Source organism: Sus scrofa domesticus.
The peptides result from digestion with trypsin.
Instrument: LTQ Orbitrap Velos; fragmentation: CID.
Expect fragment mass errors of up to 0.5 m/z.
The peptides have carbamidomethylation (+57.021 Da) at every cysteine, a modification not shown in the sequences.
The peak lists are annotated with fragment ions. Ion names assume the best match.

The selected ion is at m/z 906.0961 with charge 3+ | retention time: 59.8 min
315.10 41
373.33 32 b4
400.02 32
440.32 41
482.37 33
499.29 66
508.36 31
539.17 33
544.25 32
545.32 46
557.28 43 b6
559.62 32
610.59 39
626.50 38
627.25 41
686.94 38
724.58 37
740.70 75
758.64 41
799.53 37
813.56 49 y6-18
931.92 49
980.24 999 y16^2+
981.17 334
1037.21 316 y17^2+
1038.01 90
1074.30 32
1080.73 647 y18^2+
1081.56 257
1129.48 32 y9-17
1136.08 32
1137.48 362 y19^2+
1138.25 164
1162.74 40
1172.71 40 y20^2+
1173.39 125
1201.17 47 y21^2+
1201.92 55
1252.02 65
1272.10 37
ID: DVTGALSNPSFFNYGVESHEAYRR 0.90
Theoretical neutral mass: 2715.2677 Da | Mass error: -0.5 ppm | Intensity explained: 56% | Cleavages seen: 6 of 23 | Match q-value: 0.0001 | Residues the ladder does not order: D1-T3, P9-R24